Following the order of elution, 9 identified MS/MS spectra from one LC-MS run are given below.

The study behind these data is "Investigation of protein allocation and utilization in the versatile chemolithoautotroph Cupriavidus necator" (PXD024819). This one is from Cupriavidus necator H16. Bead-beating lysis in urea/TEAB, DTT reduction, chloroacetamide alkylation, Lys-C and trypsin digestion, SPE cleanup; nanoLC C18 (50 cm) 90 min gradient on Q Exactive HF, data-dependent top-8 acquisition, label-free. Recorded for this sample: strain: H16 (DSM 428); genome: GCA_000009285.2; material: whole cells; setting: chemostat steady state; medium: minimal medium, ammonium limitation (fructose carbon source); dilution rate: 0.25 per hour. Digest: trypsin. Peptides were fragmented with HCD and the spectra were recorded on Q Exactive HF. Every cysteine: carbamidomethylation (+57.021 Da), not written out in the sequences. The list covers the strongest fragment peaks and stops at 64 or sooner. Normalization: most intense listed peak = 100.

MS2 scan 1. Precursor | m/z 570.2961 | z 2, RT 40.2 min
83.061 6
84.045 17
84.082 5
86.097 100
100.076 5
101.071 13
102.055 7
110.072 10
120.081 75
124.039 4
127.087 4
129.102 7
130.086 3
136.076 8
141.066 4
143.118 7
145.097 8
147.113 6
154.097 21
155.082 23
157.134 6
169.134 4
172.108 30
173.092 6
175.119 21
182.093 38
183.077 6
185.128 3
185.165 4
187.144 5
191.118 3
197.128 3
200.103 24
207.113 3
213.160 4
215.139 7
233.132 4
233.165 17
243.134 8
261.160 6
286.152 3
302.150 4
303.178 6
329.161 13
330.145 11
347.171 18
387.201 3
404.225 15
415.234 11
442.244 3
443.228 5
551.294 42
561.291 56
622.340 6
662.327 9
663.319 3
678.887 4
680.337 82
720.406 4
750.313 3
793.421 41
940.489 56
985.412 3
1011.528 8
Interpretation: QAFIEFTQR
Match confidence: 99%
Explained intensity: 78%
Annotated peaks: y1+ (175.119); y2+ (303.178); y3+ (404.225); y4+ (551.294); y5+ (680.337); y6+ (793.421); y7+ (940.489); y8+ (1011.528); b2+ (200.103); b3+ (347.171); y2-NH3+ (286.152); y3-NH3+ (387.201); y5-H2O+ (662.327); b2-H2O+ (182.093); b2-NH3+ (183.077); b3-H2O+ (329.161); b3-NH3+ (330.145); b4-H2O+ (442.244); b4-NH3+ (443.228); a1+ (101.071); a2+ (172.108); precursor-H2O++ (561.291); int IE-CO (215.139); int FI-CO (233.165); int IE (243.134); int FI (261.160); imm E-H2O (84.045); imm L/I (86.097); imm E (102.055); imm F (120.081)

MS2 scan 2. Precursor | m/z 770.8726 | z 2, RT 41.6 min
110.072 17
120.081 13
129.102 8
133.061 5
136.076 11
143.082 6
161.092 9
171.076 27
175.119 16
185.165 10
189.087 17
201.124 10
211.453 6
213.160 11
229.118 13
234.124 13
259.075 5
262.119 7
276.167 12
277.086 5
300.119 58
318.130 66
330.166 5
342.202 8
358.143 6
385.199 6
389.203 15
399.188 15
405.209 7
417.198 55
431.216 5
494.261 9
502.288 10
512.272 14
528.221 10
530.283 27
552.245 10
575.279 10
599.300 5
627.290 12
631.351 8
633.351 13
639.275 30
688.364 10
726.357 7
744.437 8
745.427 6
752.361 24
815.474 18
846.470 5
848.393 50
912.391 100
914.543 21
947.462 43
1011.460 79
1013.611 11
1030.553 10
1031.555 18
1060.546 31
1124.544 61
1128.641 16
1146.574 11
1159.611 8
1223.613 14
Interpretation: STEVLVCLSM(ox)ETR
Match confidence: 99%
Explained intensity: 75%
Annotated peaks: y1+ (175.119); y2+ (276.167); y3+ (405.209); y4+ (552.245); y5+ (639.275); y6+ (752.361); y7+ (912.391); y8+ (1011.460); y9+ (1124.544); y10+ (1223.613); b2+ (189.087); b3+ (318.130); b4+ (417.198); b5+ (530.283); y5-CH4SO+ (575.279); y6-CH4SO+ (688.364); y7-CH4SO+ (848.393); y8-CH4SO+ (947.462); y9-CH4SO+ (1060.546); y10-CH4SO+ (1159.611); b2-H2O+ (171.076); b3-H2O+ (300.119); b4-H2O+ (399.188); b5-H2O+ (512.272); a2+ (161.092); a4+ (389.203); a5+ (502.288); int VL-CO (185.165); int LS (201.124); int VL (213.160); int EV (229.118); int M(ox)E-H2O (259.075); int M(ox)E (277.086); int TEV (330.166); int EVL (342.202)
Probable co-eluting peptide: GFAHDVVALSAGIQR [z=2] - b5+ (528.221); b6+ (627.290); y6+ (631.351); b7+ (726.357); y7+ (744.437); y8+ (815.474); y9+ (914.543); y10+ (1013.611); y11+ (1128.641)

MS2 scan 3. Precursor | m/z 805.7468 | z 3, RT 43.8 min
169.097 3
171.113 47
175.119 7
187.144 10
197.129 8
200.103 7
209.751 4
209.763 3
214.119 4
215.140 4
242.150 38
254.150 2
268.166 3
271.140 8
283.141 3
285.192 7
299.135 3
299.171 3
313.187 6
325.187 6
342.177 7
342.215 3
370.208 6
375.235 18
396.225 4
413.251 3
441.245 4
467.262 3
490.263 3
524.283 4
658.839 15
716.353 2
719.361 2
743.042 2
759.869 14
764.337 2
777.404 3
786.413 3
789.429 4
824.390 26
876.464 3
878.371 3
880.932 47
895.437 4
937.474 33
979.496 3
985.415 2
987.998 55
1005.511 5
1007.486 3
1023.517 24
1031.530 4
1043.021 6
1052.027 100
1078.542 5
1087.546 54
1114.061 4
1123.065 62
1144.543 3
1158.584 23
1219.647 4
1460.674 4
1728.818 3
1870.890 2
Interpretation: VAAAGATLIESDREGGQWIDTVR
Match confidence: 99%
Explained intensity: 88%
Annotated peaks: y1+ (175.119); y3+ (375.235); y4+ (490.263); y6+ (789.429); y9+ (1031.530); y11++ (658.839); y12++ (716.353); y13++ (759.869); y14++ (824.390); y15++ (880.932); y16++ (937.474); y17++ (987.998); y18++ (1023.517); y19++ (1052.027); y20++ (1087.546); y21++ (1123.065); y22++ (1158.584); b2+ (171.113); b3+ (242.150); b4+ (313.187); b5+ (370.208); b6+ (441.245); y19-H2O++ (1043.021); y20-H2O++ (1078.542); y21-H2O++ (1114.061); b7-H2O+ (524.283); a4+ (285.192); a5+ (342.215); a6+ (413.251); int TL-CO (187.144); int TL-H2O (197.129); int AAG (200.103); int AAA (214.119); int TL (215.140); int AAAG (271.140)

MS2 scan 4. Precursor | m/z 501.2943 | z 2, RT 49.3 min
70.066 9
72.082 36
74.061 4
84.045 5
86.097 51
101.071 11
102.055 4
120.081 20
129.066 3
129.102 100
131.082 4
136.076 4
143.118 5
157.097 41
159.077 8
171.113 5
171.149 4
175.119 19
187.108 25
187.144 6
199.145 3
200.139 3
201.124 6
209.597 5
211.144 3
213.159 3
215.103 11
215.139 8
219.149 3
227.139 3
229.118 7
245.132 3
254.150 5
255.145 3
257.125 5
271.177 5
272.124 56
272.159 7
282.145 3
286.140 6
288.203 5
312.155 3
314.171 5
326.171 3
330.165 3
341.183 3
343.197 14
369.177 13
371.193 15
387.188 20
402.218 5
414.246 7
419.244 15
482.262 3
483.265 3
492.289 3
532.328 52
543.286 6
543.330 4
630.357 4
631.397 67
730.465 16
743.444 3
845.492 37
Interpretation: GVDVVIMLR
Match confidence: 99%
Explained intensity: 73%
Annotated peaks: y1+ (175.119); y2+ (288.203); y3+ (419.244); y4+ (532.328); y5+ (631.397); y6+ (730.465); y7+ (845.492); b2+ (157.097); b3+ (272.124); b4+ (371.193); y2-NH3+ (271.177); y3-NH3+ (402.218); y7-H2O++ (414.246); a2+ (129.102); a4+ (343.197); precursor-H2O++ (492.289); int VV-CO (171.149); int VD-CO (187.108); int VV (199.145); int VI (213.159); int VD (215.103); int IM (245.132); int VDV (314.171); imm V (72.082); imm L/I (86.097)

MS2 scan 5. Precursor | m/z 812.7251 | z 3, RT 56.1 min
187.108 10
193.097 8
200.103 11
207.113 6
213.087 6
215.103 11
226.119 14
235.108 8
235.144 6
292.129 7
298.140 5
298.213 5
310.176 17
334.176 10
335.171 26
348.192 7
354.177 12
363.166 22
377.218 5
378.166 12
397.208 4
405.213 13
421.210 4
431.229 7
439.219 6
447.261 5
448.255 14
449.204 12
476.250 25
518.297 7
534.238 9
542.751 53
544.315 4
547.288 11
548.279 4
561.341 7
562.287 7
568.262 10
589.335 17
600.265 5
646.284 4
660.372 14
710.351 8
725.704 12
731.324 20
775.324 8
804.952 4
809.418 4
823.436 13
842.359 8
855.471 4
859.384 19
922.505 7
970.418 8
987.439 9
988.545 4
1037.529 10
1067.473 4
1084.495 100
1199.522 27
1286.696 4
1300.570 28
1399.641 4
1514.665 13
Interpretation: AAGYIIAYVDVTDPQQYEEYK
Match confidence: 99%
Explained intensity: 86%
Annotated peaks: y2+ (310.176); y3+ (439.219); y4+ (568.262); y5+ (731.324); y6+ (859.384); y7+ (987.439); y8+ (1084.495); y8++ (542.751); y9+ (1199.522); y9++ (600.265); y10+ (1300.570); y11+ (1399.641); y12+ (1514.665); b3+ (200.103); b4+ (363.166); b5+ (476.250); b6+ (589.335); b7+ (660.372); b8+ (823.436); b9+ (922.505); b10+ (1037.529); y3-H2O+ (421.210); y6-NH3+ (842.359); y7-NH3+ (970.418); y8-NH3+ (1067.473); y8-NH3++ (534.238); a4+ (335.171); a5+ (448.255); a6+ (561.341); int VD-CO (187.108); int AY-CO (207.113); int DP (213.087); int VD (215.103); int PQ (226.119); int AY (235.108); int QY (292.129); int IIA (298.213); int GYI (334.176); int IAY (348.192); int PQQ (354.177); int YVD (378.166); int AGYI (405.213); int GYII (447.261); int AYVD (449.204); int PQQYE (646.284); int PQQYEE (775.324)

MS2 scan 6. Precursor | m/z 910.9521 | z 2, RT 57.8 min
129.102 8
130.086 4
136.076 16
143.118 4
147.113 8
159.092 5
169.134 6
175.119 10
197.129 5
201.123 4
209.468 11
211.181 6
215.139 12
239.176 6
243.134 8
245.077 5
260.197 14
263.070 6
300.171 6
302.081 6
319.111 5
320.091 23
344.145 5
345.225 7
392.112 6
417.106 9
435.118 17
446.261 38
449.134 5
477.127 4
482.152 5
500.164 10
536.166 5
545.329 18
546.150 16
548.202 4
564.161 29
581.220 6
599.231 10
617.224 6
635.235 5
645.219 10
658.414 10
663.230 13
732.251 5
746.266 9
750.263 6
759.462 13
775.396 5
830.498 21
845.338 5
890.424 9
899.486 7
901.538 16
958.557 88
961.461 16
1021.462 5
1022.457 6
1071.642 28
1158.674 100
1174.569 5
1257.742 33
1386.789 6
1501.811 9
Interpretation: DGM(ox)DEVSLGAATLVGELK
Match confidence: 99%
Explained intensity: 79%
Annotated peaks: y1+ (147.113); y2+ (260.197); y4+ (446.261); y5+ (545.329); y6+ (658.414); y7+ (759.462); y8+ (830.498); y9+ (901.538); y10+ (958.557); y11+ (1071.642); y12+ (1158.674); y13+ (1257.742); y14+ (1386.789); y15+ (1501.811); b3+ (320.091); b4+ (435.118); b5+ (564.161); b6+ (663.230); b7+ (750.263); y1-H2O+ (129.102); y1-NH3+ (130.086); b3-H2O+ (302.081); b4-H2O+ (417.106); b5-CH4SO+ (500.164); b5-H2O+ (546.150); b6-CH4SO+ (599.231); b6-H2O+ (645.219); b7-H2O+ (732.251); b8-H2O+ (845.338); a5+ (536.166); a6+ (635.235); int TL-H2O (197.129); int SL (201.123); int TL (215.139); int EL (243.134); int DE (245.077); int M(ox)D (263.070); int DEV (344.145); int M(ox)DE (392.112); int GM(ox)DE (449.134)

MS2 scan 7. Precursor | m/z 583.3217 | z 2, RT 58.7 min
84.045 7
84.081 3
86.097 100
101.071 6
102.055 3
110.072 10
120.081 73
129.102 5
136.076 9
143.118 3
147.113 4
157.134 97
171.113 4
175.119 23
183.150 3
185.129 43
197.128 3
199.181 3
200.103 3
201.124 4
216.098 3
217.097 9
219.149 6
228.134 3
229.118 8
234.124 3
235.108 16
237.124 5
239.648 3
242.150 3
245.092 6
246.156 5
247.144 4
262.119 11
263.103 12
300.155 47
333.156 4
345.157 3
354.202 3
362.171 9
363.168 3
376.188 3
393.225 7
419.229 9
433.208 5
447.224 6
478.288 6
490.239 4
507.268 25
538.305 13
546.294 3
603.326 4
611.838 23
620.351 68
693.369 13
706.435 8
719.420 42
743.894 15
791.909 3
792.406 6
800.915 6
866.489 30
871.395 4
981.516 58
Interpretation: ALDFVLNFAR
Match confidence: 99%
Explained intensity: 78%
Annotated peaks: y1+ (175.119); y2+ (246.156); y3+ (393.225); y4+ (507.268); y5+ (620.351); y6+ (719.420); y7+ (866.489); y8+ (981.516); b2+ (185.129); b3+ (300.155); b4+ (447.224); b5+ (546.294); y4-NH3+ (490.239); y5-NH3+ (603.326); a2+ (157.134); a4+ (419.229); int LD-CO (201.124); int FV-CO (219.149); int LN (228.134); int LD (229.118); int NF-CO (234.124); int DF-CO (235.108); int FV (247.144); int NF (262.119); int DF (263.103); int NFA (333.156); int DFV (362.171); int LDF (376.188); imm L/I (86.097); imm F (120.081)

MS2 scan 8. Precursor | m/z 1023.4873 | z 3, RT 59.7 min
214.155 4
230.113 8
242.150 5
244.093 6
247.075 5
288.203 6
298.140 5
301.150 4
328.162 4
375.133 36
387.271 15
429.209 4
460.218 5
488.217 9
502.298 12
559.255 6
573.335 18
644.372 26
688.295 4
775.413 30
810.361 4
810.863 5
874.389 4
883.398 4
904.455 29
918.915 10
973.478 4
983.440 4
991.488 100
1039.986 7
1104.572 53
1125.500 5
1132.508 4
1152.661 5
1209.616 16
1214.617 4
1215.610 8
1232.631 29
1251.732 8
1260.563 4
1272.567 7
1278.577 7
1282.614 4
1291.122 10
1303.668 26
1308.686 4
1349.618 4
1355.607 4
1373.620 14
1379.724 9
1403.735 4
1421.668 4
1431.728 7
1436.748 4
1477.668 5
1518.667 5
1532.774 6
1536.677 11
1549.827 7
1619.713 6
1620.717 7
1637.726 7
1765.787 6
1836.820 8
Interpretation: MDQIAEQTAHFTYTQAQLSEMAADVLR
Match confidence: 99%
Explained intensity: 85%
Annotated peaks: y2+ (288.203); y3+ (387.271); y4+ (502.298); y5+ (573.335); y6+ (644.372); y7+ (775.413); y8+ (904.455); y9+ (991.488); y10+ (1104.572); y11+ (1232.631); y12+ (1303.668); y13+ (1431.728); y14+ (1532.774); y23++ (1291.122); b2+ (247.075); b3+ (375.133); b4+ (488.217); b5+ (559.255); b6+ (688.295); b10+ (1125.500); b11+ (1272.567); b12+ (1373.620); b13+ (1536.677); b14+ (1637.726); b15+ (1765.787); b15++ (883.398); b16+ (1836.820); b16++ (918.915); y9-H2O+ (973.478); y11-H2O+ (1214.617); y11-NH3+ (1215.610); y23-NH3++ (1282.614); b12-H2O+ (1355.607); b13-H2O+ (1518.667); b14-H2O+ (1619.713); b14-H2O++ (810.361); b15-H2O++ (874.389); int QI-CO (214.155); int QT (230.113); int QI (242.150); int DQ (244.093); int QTA (301.150); int QAQ (328.162); int TQAQ (429.209); b14-H2O++ isotope (810.863); b14-H2O+ isotope (1620.717)

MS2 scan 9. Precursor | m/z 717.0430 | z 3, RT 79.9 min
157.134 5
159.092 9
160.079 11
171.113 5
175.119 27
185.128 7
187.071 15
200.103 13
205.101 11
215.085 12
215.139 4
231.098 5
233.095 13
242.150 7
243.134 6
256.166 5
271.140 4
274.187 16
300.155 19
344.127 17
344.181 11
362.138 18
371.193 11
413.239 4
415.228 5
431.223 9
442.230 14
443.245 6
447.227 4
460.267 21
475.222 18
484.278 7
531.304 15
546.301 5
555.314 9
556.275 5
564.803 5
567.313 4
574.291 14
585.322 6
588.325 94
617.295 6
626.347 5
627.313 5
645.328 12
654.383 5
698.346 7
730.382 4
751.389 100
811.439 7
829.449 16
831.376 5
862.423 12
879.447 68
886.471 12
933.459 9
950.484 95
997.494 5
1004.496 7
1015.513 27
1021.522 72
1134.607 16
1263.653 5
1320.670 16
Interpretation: MTELVAALGELAAQYGAWVR
Match confidence: 99%
Explained intensity: 89%
Annotated peaks: y1+ (175.119); y2+ (274.187); y3+ (460.267); y4+ (531.304); y5+ (588.325); y6+ (751.389); y7+ (879.447); y8+ (950.484); y9+ (1021.522); y10+ (1134.607); y11+ (1263.653); y12+ (1320.670); b2+ (233.095); b3+ (362.138); b4+ (475.222); b5+ (574.291); b6+ (645.328); b8+ (829.449); b9+ (886.471); b10+ (1015.513); y3-NH3+ (443.245); y7-NH3+ (862.423); y8-NH3+ (933.459); y9-NH3+ (1004.496); b2-H2O+ (215.085); b3-H2O+ (344.127); b5-H2O+ (556.275); b6-H2O+ (627.313); b8-H2O+ (811.439); b10-H2O+ (997.494); a2+ (205.101); a4+ (447.227); int AL-CO (157.134); int VA (171.113); int AL (185.128); int GE (187.071); int AQ (200.103); int EL-CO (215.139); int TE (231.098); int VAA (242.150); int EL (243.134); int AAL (256.166); int AAQ (271.140); int LGE (300.155); int TEL (344.181); int ALGE (371.193); int ELVA (413.239); imm W (159.092)